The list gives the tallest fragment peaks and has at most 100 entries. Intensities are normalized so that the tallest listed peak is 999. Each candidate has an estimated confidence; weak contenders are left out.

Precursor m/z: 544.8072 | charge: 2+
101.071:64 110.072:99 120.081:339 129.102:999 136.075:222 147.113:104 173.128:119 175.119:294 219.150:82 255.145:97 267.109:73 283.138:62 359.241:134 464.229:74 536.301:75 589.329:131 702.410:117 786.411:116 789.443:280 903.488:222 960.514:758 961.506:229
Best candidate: KGNSLTEAIR
Reliability: almost certain, 99%
Alternative assignments: none close
Modifications: none
Molecular formula: C45H81N15O16
Calculated mass: 1087.5986 Da
Error: +1.2 ppm
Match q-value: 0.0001
Cleavage: one end was not made by the enzyme
Stretches of unproven order: T6-E7, A8-I9
Matched peaks: y1+ 175.119, b3-NH3+ 283.138, y3+ 359.241, y5+ 589.329, y6+ 702.410, y7+ 789.443, y8+ 903.488, y9+ 960.514

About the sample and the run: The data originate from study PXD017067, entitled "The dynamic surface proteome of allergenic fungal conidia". Protease used: trypsin. The instrument was Q Exactive.